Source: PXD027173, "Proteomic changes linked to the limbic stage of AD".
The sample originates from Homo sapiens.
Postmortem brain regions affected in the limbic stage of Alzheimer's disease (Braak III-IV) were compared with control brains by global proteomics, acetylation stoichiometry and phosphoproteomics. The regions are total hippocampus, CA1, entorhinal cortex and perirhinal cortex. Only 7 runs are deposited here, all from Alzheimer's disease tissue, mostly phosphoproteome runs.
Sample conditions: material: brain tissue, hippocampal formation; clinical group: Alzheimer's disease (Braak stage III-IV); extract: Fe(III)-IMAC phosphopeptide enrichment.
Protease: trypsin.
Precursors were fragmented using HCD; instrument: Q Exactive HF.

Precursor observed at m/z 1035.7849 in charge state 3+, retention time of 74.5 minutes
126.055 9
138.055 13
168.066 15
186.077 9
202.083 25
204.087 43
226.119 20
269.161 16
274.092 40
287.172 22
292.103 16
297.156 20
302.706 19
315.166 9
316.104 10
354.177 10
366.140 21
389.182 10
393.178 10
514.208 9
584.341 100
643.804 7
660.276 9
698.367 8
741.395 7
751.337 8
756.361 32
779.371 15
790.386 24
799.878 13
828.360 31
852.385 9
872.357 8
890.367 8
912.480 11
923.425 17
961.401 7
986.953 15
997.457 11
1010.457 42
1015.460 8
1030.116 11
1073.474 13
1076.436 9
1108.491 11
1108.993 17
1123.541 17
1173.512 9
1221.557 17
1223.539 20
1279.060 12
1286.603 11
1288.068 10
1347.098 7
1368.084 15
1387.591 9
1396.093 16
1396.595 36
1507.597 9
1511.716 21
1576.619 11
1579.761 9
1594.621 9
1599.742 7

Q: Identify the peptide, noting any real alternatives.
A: GGSLGC[+57.0215]QTEADSDTQSPQYLSATS[+79.9663]PPKDK
Est. probability: 98%

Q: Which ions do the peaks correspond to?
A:
b3	202.08
internal-PQ	226.12
a4	287.17
b4-H2O	297.16
b4	315.17
b5-H2O	354.18
internal-PQY	389.18
b6-H2O	514.21
y5	584.34
y11²⁺	643.80
b7	660.28
y6	751.34
y13²⁺	756.36
y14²⁺	799.88
y7	852.39
b9-H2O	872.36
b9	890.37
y9-H3PO4	912.48
y8	923.43
b10	961.40
y9	1010.46
y18²⁺	1015.46
prec-NH3³⁺	1030.12
b11	1076.44
y20²⁺	1108.49
y20²⁺ isotope	1108.99
y10	1123.54
y22²⁺	1223.54
y23-NH3²⁺	1279.06
y11	1286.60
y25-H3PO4²⁺	1347.10
y25-NH3²⁺	1387.59
y25²⁺	1396.09
y25²⁺ isotope	1396.60
b15	1507.60
y13	1511.72
b16-H2O	1576.62
b16	1594.62

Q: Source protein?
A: Protein piccolo (PCLO, Q9Y6V0), residues 3562 to 3590.

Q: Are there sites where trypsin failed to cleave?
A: Missed cleavages: 1; C-terminal to K27.

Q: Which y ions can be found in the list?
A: y5, y6, y7, y8, y9, y10, y11, y13, y14, y18, y20, y22 and y25.